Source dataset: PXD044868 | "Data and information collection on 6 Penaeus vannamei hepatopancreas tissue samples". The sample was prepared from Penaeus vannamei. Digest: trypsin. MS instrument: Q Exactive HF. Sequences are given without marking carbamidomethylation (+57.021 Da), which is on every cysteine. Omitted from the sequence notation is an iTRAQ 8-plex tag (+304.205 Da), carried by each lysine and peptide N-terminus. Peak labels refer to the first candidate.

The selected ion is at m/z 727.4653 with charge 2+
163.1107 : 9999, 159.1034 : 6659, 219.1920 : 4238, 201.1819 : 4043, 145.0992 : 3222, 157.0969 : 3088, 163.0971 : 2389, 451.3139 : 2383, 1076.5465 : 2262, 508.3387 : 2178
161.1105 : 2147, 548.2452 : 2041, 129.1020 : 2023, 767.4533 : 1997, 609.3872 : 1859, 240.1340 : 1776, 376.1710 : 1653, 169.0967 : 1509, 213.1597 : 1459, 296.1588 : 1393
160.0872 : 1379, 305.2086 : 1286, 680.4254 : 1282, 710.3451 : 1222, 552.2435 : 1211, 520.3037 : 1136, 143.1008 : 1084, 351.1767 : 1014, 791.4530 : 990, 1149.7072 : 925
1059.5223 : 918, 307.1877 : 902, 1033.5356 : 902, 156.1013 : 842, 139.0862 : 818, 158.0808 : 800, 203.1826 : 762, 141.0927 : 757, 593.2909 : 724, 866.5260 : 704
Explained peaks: 451.3139 [y1+] | 791.4530 [b5+]
Potential peptides:
  STVAQIVK [0.90]
Mods: only the fixed ones | Formula: C51[13C]14H116N16[15N]2O18 | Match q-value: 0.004